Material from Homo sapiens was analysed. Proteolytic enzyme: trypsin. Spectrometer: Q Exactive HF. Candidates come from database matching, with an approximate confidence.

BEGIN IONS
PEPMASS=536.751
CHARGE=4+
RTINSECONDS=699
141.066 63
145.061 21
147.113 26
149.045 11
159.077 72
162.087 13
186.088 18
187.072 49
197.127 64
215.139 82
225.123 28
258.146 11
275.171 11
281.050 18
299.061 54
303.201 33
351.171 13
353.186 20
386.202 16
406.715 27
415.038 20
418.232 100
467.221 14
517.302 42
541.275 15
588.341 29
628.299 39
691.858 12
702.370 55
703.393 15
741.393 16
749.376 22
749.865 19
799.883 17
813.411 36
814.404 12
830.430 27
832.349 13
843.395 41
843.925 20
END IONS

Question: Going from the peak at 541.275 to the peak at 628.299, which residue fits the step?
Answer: Gap: 87.024 | Match: serine (S) | Residue mass: 87.032

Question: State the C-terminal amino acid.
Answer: Residue: lysine (K).

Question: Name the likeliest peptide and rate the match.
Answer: GESGQSTN(deam)REQDLLSHEQK - 90%; GESGQSTNREQ(deam)DLLSHEQK - 5%
Localization is not certain.

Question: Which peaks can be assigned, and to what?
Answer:
a2 159.077
b2 187.072
y14++ 843.395
y5 628.299
y1 147.113
y12++ 749.376
y13++ 799.883
y3-H2O 386.202
y6 741.393
y4 541.275
y11++ 691.858
y2-NH3 258.146
y2 275.171

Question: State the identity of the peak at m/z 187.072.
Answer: That peak, m/z 187.072, is b2: the first 2 residues (GE), charge 1+.